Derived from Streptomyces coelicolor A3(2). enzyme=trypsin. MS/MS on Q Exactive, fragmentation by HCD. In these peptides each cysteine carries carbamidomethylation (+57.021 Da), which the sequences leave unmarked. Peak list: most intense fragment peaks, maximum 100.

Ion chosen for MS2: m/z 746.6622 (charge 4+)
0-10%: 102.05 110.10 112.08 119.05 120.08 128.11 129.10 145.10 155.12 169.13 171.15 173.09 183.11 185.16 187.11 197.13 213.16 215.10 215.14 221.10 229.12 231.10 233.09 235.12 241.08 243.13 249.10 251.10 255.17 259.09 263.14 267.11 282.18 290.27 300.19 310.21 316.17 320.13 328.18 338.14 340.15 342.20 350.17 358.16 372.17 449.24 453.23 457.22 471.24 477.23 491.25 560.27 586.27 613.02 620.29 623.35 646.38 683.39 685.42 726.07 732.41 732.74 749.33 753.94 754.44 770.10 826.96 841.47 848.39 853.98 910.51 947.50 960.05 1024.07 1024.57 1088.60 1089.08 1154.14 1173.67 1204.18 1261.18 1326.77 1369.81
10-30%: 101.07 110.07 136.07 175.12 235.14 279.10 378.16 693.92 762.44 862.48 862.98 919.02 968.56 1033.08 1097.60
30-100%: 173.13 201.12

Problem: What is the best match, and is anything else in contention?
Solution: TVVYDVLEEVIAEHPVLLNRAPTLHR
Posterior probability: 0.99
Lower-ranked matches: none close

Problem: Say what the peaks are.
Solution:
ion	m/z
E immonium	102.05
H immonium	110.07
Y immonium	136.07
PV-CO internal	169.13
a2	173.13
y1	175.12
b2-H2O	183.11
VL-CO internal	185.16
DV-CO internal	187.11
PV internal	197.13
b2	201.12
VL internal	213.16
DV internal	215.10
TL internal	215.14
EV internal	229.12
EE-CO internal	231.10
HP internal	235.12
VY-CO internal	235.14
EE-H2O internal	241.08
LE internal	243.13
EH-H2O internal	249.10
YD-CO internal	251.10
EE internal	259.09
VY internal	263.14
EH internal	267.11
YD internal	279.10
b3-H2O	282.18
b3	300.19
PVL internal	310.21
AEH-H2O internal	320.13
DVL internal	328.18
AEH internal	338.14
EEV-H2O internal	340.15
VLE internal	342.20
EEV internal	358.16
LEE internal	372.17
VYD internal	378.16
DVLE internal	457.22
VLEE internal	471.24
VVYD internal	477.23
YDVL internal	491.25
b5-H2O	560.27
y16 3+	613.02
y5	623.35
y12 2+	693.92
y13-NH3 2+	753.94
y13-NH3 2+ isotope	754.44
y13 2+	762.44
y14 2+	826.96
y15-NH3 2+	853.98
y15 2+	862.48
y15 2+ isotope	862.98
y16-NH3 2+	910.51
y16 2+	919.02
y17-NH3 2+	960.05
y17 2+	968.56
y18-H2O 2+	1024.07
y18-NH3 2+	1024.57
y18 2+	1033.08
y19-H2O 2+	1088.60
y19-NH3 2+	1089.08
y19 2+	1097.60
y20 2+	1154.14
y10-NH3	1173.67
y22 2+	1261.18
y12-NH3	1369.81

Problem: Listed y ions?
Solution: y1, y5, y12, y13, y14, y15, y16, y17, y18, y19, y20 and y22.

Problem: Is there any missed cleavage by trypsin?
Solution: The chain stayed uncut after R20, which makes 1.